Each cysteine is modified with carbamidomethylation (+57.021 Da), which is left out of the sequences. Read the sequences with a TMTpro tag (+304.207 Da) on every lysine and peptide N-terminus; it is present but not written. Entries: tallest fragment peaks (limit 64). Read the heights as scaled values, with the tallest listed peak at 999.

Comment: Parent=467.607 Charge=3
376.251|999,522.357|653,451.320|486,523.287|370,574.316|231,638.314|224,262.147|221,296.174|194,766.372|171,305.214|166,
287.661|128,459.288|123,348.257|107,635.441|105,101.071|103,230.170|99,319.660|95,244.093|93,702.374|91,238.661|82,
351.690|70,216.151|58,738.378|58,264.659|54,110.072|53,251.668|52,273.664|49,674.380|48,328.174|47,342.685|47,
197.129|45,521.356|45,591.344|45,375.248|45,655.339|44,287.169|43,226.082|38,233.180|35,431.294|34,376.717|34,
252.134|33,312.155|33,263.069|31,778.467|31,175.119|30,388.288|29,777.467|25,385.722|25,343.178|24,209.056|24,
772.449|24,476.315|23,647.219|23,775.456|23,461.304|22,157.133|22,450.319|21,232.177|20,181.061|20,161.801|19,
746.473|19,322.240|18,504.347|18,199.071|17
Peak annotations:
451.320: y1 +K
522.357: y2 +A
635.441: y3 +L
376.251: b1 +A
523.287: b2 +M(+15.99)
638.314: b3 +D
766.372: b4 +Q
504.347: y2-H2O
746.473: y4-NH3
459.288: b2-CH4SO
574.316: b3-CH4SO
702.374: b4-CH4SO
348.257: a1
738.378: a4
244.093: DQ internal
263.069: M(+15.99)D internal
101.071: imm. Q
305.214: intact tag
Best hit: AM(+15.99)DQLAK
Match probability: 0.99
Modified residues: oxidation on M2
Molecular formula: C48[13C]14H107N11[15N]4O18S
Share of listed intensity explained: 65%
Organism: Homo sapiens
Order taken from the database: none

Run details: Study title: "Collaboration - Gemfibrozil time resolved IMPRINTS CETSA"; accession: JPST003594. The analysed material came from Homo sapiens. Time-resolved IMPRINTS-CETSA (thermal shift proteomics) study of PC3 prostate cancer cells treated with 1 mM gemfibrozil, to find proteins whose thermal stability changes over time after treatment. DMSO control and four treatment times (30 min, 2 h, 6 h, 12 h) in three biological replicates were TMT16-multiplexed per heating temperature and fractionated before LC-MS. PC3 cells treated with gemfibrozil or DMSO, heat-challenged at several temperatures, soluble proteins digested, TMT16 labelled and pooled per temperature, fractionated offline, analysed on a Q Exactive. The sample: strain: PC3; fraction: 12. Digestion of the proteins employed trypsin. How were the spectra acquired? On Q Exactive, using HCD.